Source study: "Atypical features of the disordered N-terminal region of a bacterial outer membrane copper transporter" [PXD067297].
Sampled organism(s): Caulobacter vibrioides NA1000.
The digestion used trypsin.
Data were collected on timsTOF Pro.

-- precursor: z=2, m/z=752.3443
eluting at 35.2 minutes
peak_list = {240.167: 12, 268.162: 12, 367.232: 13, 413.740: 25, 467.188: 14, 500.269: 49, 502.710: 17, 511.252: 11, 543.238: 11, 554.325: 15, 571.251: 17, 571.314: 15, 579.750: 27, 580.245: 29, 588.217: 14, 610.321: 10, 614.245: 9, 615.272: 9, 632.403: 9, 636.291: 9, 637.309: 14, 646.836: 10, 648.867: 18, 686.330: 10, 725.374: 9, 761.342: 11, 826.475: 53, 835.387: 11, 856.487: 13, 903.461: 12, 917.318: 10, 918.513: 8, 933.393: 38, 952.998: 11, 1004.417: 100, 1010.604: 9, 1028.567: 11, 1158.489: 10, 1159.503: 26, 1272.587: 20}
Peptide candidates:
1) HGQGYAFGDAPGLVD, 99%
Mods: none; Elemental formula: C67H94N18O22; Calculated mass: 1502.6790 Da; Precursor mass error: -3.3 ppm; Intensity explained: 46%; Cleavages seen: 7 of 14; Protein: Maleylpyruvate isomerase (CCNA_03683, A0A0H3CFM6); Location: 149-163; Protein's organism: Caulobacter vibrioides; Cleavage: one end was not made by the enzyme; Stretches of unproven order: H1-Y5, A6-F7, P11-G12, V14-D15
Peak labels: y5 (500.269), y6 (571.314), y7 (686.330), b5 (543.238), b7 (761.342), b9 (933.393), b9++ (467.188), b10 (1004.417), b10++ (502.710), b12 (1158.489), b12++ (579.750), b13++ (636.291), int(PGL) (268.162), int(PGLV) (367.232)